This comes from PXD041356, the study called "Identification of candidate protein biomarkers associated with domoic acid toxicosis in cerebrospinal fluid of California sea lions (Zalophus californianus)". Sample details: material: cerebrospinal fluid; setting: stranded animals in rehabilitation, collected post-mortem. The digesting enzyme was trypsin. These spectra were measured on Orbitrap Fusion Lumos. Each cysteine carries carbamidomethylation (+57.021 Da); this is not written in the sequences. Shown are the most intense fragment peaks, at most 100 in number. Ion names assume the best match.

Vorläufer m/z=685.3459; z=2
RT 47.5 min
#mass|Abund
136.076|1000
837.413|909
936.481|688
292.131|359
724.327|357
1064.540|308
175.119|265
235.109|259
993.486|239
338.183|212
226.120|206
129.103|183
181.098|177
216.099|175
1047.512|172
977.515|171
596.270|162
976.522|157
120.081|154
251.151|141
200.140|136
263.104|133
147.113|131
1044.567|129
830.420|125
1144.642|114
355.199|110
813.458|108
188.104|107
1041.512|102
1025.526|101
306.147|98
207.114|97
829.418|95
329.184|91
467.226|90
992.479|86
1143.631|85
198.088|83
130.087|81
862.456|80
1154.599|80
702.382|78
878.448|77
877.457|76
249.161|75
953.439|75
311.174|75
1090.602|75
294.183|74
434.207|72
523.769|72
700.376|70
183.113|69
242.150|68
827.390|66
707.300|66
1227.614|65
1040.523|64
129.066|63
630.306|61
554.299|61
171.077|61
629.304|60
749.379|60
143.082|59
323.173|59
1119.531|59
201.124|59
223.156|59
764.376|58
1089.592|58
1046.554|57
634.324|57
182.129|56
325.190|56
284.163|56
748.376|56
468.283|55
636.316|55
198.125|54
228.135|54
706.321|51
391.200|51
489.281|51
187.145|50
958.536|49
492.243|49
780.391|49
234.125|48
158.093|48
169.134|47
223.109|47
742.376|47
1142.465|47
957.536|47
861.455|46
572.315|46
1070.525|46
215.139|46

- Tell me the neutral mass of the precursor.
  The calculation (m/z − 1.00728) × 2 returns 1368.677 Da.

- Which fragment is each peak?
  y1 +R 175.119 | y2 +Y 338.183 | y3 +E 467.226 | y4 +E 596.270 | y5 +Q 724.327 | y6 +L 837.413 | y7 +V 936.481 | y8 +Q 1064.540 | y9 +Y 1227.614 | b2 +AA 143.082 | b3 +Y 306.147 | b4 +Q 434.207 | y1-NH3 158.093 | y5-H2O 706.321 | y5-NH3 707.300 | y8-NH3 1047.512 | y8-H2O²⁺ 523.769 | int(YQV) 391.200 | imm Y 136.076

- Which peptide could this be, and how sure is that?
  AAYQVLQEEYR, 99%
Likely interfering peptide: DFIYSLHSTER (2+), giving b2 263.104 | y4 492.243 | y5 629.304 | y7 829.418 | y8 992.479